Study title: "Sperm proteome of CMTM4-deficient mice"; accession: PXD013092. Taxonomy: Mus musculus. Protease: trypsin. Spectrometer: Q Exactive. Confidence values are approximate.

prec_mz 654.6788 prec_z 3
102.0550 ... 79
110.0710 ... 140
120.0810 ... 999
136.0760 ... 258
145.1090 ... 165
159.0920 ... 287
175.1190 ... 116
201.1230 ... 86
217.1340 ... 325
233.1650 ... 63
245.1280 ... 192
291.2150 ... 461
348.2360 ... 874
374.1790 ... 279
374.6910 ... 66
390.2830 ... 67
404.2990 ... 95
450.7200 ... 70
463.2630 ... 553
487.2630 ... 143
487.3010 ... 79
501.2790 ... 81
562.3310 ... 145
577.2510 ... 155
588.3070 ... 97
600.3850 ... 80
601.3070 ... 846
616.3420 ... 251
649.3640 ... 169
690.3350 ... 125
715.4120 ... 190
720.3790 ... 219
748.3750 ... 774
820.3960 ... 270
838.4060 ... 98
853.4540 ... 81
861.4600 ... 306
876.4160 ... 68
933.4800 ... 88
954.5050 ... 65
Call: (itraq4)-GGDINFLFTGFSVN(deam)GK(itraq4) [0.99]
Molecular formula: C85[13C]6H136N20[15N]2O26; Monoisotopic mass: 1961.0138 Da; Explained intensity: 64%; Cleavages seen: 12 of 15; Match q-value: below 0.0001; Source protein: BOS complex subunit NOMO1 (Nomo1, Q6GQT9); Position in protein: 111-126; Species: Mus musculus; Observed mass: 1961.015 Da; Order not fixed by the main ion series: G1-D3, G10-F11
Matched peaks: {"120.0810": "immonium F", "348.2360": "y2", "601.3070": "b5", "748.3750": "b6", "463.2630": "y3", "291.2150": "y1", "861.4600": "b7", "374.1790": "b3", "720.3790": "a6", "649.3640": "y5", "145.1090": "tag ion", "562.3310": "y4", "487.2630": "b4", "853.4540": "y7", "954.5050": "y8"}